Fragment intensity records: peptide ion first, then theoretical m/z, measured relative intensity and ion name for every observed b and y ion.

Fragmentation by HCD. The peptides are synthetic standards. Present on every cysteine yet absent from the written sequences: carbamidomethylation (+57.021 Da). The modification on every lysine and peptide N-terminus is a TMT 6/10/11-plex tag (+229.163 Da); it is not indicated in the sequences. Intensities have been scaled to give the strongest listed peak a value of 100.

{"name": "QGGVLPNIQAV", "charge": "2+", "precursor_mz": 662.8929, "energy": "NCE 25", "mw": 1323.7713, "masses": [118.086, 189.123, 317.182, 358.229, 430.266, 571.340, 641.362, 684.424, 754.446, 895.520, 1008.604, 1136.662], "heights": [3, 4, 12, 1, 2, 15, 15, 100, 2, 29, 22, 3], "label": ["y1", "y2", "y3", "b1", "y4", "b4", "y6", "b5", "y7", "b7", "b8", "b9"]}

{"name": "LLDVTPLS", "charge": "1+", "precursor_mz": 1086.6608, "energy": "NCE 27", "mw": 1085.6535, "masses": [316.187, 343.254, 417.234, 456.338, 571.365, 670.434, 744.414, 771.481, 868.534, 981.618], "heights": [4, 8, 2, 11, 41, 41, 1, 100, 2, 18], "label": ["y3", "b1", "y4", "b2", "b3", "b4", "y7", "b5", "b6", "b7"]}

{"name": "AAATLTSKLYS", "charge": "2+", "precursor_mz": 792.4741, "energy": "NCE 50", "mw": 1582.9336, "masses": [269.113, 301.207, 372.244, 443.282, 544.329, 601.879, 657.413, 658.421, 739.455, 758.461, 826.487, 845.493], "heights": [1, 100, 87, 70, 50, 1, 14, 3, 3, 6, 2, 2], "label": ["y2", "b1", "b2", "b3", "b4", "b8^2", "b5", "b9^2", "y4", "b6", "y5", "b7"]}

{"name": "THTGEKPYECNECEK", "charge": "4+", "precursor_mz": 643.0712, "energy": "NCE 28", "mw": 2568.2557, "masses": [234.642, 285.166, 313.677, 333.178, 371.554, 376.276, 378.198, 397.699, 403.905, 454.721, 458.259, 468.277, 501.273, 505.318, 534.736, 554.617, 556.827, 592.631, 635.645, 665.349, 686.885, 688.989, 729.316, 732.003, 751.406, 755.389, 794.392, 831.422, 888.443, 908.435, 952.964, 1068.465], "heights": [2, 4, 3, 21, 14, 62, 7, 4, 5, 2, 9, 11, 35, 78, 6, 29, 97, 39, 100, 84, 14, 15, 6, 9, 44, 4, 18, 20, 23, 10, 27, 4], "label": ["b2^2", "b3^2", "b4^2", "y3^2", "b6^3", "y1", "b5^2", "y4^2", "b7^3", "y5^2", "b8^3", "b2", "b9^3", "y2", "y6^2", "b10^3", "b6^2", "b11^3", "b12^3", "y3", "b8^2", "b13^3", "y9^2", "b14^3", "b9^2", "b5", "y4", "b10^2", "b11^2", "y5", "b12^2", "y6"]}

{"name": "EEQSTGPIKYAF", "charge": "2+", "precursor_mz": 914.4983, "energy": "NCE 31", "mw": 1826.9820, "masses": [359.213, 488.255, 616.314, 703.346, 714.909, 757.445, 796.440, 804.394, 831.959, 861.415, 870.529, 958.468, 967.581, 1024.603, 1071.552, 1125.651, 1212.683, 1340.741, 1428.810, 1469.784], "heights": [21, 26, 25, 19, 100, 29, 86, 21, 86, 22, 2, 4, 21, 34, 22, 17, 22, 15, 1, 13], "label": ["b1", "b2", "b3", "b4", "b9^2", "y4", "b10^2", "b5", "b11^2", "b6", "y5", "b7", "y6", "y7", "b8", "y8", "y9", "y10", "b9", "y11"]}

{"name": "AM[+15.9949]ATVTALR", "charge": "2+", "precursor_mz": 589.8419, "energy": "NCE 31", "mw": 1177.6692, "masses": [175.119, 288.203, 301.207, 359.240, 448.243, 460.288, 519.280, 559.356, 620.328, 660.404, 719.396, 731.441, 820.444, 878.476, 891.481, 1004.565], "heights": [100, 5, 30, 6, 5, 7, 7, 26, 13, 15, 16, 39, 17, 11, 36, 27], "label": ["y1", "y2", "b1", "y3", "b2", "y4", "b3", "y5", "b4", "y6", "b5", "y7", "b6", "y8", "b7", "b8"]}

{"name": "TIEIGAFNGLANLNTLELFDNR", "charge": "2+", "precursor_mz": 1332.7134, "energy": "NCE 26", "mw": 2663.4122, "masses": [175.119, 289.162, 331.218, 404.189, 444.302, 551.257, 573.345, 664.341, 686.429, 743.450, 793.384, 814.487, 906.468, 961.556, 1007.516, 1075.599, 1121.559, 1234.643, 1245.704, 1316.741, 1348.686, 1419.723, 1589.828, 1703.871, 1978.998], "heights": [10, 100, 10, 10, 17, 14, 34, 24, 41, 14, 14, 21, 10, 17, 7, 14, 10, 7, 14, 10, 7, 14, 7, 7, 7], "label": ["y1", "y2", "b1", "y3", "b2", "y4", "b3", "y5", "b4", "b5", "y6", "b6", "y7", "b7", "y8", "b8", "y9", "y10", "b10", "b11", "y11", "y12", "y14", "y15", "y18"]}

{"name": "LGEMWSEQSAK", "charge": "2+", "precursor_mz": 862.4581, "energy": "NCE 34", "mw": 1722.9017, "masses": [343.254, 376.276, 400.276, 447.313, 529.318, 534.345, 660.359, 662.403, 791.446, 846.438, 878.478, 933.470, 1062.513, 1064.557, 1190.571, 1195.598, 1381.662], "heights": [73, 100, 12, 32, 77, 39, 43, 43, 17, 28, 44, 17, 24, 31, 10, 19, 28], "label": ["b1", "y1", "b2", "y2", "b3", "y3", "b4", "y4", "y5", "b5", "y6", "b6", "b7", "y7", "b8", "y8", "y10"]}

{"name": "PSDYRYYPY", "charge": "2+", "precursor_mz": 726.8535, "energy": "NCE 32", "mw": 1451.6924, "masses": [279.134, 414.255, 424.727, 442.197, 506.258, 529.282, 587.790, 636.317, 692.345, 761.362, 848.446, 924.425, 1011.510, 1039.452, 1126.484, 1174.573], "heights": [39, 2, 17, 4, 7, 73, 19, 5, 4, 8, 2, 100, 2, 2, 5, 5], "label": ["y2", "b2", "b5^2", "y3", "b6^2", "b3", "b7^2", "b8^2", "b4", "y5", "b5", "y6", "b6", "y7", "y8", "b7"]}

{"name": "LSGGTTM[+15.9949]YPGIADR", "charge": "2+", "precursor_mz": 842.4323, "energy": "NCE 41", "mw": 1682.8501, "masses": [175.119, 290.146, 343.254, 361.183, 430.286, 474.267, 487.308, 531.289, 544.329, 628.341, 645.377, 746.425, 791.405, 893.460, 1056.523], "heights": [100, 6, 42, 8, 20, 6, 11, 7, 13, 27, 16, 28, 12, 5, 1], "label": ["y1", "y2", "b1", "y3", "b2", "y4", "b3", "y5", "b4", "y6", "b5", "b6", "y7", "b7", "b8"]}

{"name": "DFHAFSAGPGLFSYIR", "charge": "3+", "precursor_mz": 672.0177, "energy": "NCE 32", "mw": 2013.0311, "masses": [175.119, 288.203, 315.166, 345.197, 350.684, 424.219, 451.266, 467.735, 476.766, 492.266, 503.253, 505.277, 531.764, 538.298, 580.290, 608.801, 629.324, 665.343, 685.367, 700.362, 798.451, 847.430, 855.472, 934.462, 952.525, 1005.499, 1009.547, 1062.521, 1080.584, 1167.616, 1314.684], "heights": [6, 2, 100, 8, 92, 31, 3, 33, 23, 14, 9, 4, 25, 9, 1, 8, 17, 2, 17, 13, 4, 3, 8, 2, 21, 2, 22, 5, 9, 11, 3], "label": ["y1", "y2", "b3^2", "b1", "b4^2", "b5^2", "y3", "b6^2", "y8^2", "b2", "b7^2", "y9^2", "b8^2", "y4", "b9^2", "b10^2", "b3", "b11^2", "y5", "b4", "y6", "b5", "y7", "b6", "y8", "b7", "y9", "b8", "y10", "y11", "y12"]}